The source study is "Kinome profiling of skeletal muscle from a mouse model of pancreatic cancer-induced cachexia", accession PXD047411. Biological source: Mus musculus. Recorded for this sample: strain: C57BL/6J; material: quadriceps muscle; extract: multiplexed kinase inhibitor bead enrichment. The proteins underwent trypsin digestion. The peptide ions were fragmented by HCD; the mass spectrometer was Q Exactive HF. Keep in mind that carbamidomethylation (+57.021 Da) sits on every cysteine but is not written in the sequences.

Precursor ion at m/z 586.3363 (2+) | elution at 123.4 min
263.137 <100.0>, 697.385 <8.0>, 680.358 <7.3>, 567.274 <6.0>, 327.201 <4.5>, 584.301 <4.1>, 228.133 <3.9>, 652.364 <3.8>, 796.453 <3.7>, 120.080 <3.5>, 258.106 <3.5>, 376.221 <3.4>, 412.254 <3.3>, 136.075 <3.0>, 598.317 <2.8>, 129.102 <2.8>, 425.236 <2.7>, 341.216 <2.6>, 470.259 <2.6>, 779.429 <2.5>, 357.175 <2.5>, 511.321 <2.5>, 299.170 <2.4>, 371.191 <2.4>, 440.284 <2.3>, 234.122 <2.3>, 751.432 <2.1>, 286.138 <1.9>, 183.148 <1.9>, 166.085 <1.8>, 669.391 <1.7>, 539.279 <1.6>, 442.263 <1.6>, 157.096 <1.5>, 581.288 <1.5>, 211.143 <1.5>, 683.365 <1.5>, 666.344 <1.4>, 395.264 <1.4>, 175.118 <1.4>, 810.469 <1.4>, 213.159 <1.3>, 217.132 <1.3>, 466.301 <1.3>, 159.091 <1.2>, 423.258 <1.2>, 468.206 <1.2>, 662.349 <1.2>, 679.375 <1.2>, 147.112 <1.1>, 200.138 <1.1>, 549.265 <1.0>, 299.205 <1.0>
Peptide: VGEALNLVIPF
ID confidence: secure
Modified residues: none | Theoretical neutral mass: 1170.6649 Da | Explained intensity: 82% | Cleavages seen: 9 of 10 | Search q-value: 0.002 | Source protein: Myosin-binding protein C, fast-type (Mybpc2, Q5XKE0) | Protein positions: 849-859 | Species: Mus musculus | Precursor neutral mass: 1170.658 Da
Fragment annotation:
120.080	imm(F)
129.102	a2
157.096	b2
166.085	y1
183.148	int(IP-CO)
200.138	int(LN-CO)
211.143	int(IP)
213.159	int(LV)
228.133	int(LN)
258.106	int(GEA)
263.137	y2
286.138	b3
299.170	int(ALN)
327.201	int(NLV)
341.216	int(LNL)
357.175	b4
371.191	int(GEAL)
376.221	y3
412.254	int(ALNL)
440.284	int(LNLV)
442.263	a5
470.259	b5
567.274	b6-NH3
584.301	b6
669.391	a7
679.375	b7-H2O
680.358	b7-NH3
697.385	b7
779.429	b8-NH3
796.453	b8